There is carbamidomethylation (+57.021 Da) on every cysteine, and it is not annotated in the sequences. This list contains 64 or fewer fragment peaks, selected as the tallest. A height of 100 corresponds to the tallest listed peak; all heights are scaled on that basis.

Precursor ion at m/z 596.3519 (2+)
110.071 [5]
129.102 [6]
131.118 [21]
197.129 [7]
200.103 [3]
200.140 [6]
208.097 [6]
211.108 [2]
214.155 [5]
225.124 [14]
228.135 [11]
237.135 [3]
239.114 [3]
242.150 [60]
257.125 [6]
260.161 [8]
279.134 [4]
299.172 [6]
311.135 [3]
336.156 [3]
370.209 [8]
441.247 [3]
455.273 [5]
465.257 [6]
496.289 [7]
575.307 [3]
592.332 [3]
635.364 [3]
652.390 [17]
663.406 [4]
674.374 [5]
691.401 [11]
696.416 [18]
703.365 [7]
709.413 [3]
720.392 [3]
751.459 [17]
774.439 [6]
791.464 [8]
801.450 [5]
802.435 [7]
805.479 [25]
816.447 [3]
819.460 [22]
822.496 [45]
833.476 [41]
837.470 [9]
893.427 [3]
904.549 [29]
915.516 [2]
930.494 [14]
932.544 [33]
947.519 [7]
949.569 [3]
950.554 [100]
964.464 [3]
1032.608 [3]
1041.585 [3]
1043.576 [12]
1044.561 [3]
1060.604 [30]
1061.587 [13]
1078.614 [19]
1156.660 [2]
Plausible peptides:
  IQQAVRHVQL, near certain, 99%
PTMs: none; Chemical formula: C52H90N18O14; Theoretical neutral mass: 1190.6884 Da; Precursor error: +0.7 ppm; Cleavages seen: 9 of 9; Protein match: Small ribosomal subunit protein uS3 (rps-3, P48152); Observed mass: 1190.689 Da; Order not shown by the fragments: none
Fragment assignments:
imm(H)	110.071
int. QA	200.103
int. VQ-CO	200.140
a2	214.155
b2-NH3	225.124
int. VQ	228.135
int. HV	237.135
b2	242.150
int. QQ	257.125
y2	260.161
int. QAV	299.172
b3	370.209
b4	441.247
int. QAVR	455.273
y4	496.289
y5-NH3	635.364
y5	652.390
b6	696.416
y6	751.459
a7	805.479
b7-NH3	816.447
y7	822.496
b7	833.476
a8	904.549
b8-NH3	915.516
b8	932.544
y8	950.554
a9	1032.608
b9-NH3	1043.576
b9	1060.604
y9-NH3	1061.587
y9	1078.614

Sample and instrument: Sample species: Caenorhabditis elegans. Experimental condition: strain: syp-4::ha(ie29); gfp::cosa-1(meIs8); genotype: HA-tagged SYP-4, GFP-tagged COSA-1; material: meiotic nuclei from germline; time: young adult (48 hours after L1); medium: peptone-enriched nematode growth medium with E. coli OP50; treatment: bait: anti-HA antibody (SYP-4::HA); extract: anti-HA immunoprecipitation, in-gel digestion. The digesting enzyme was chymotrypsin.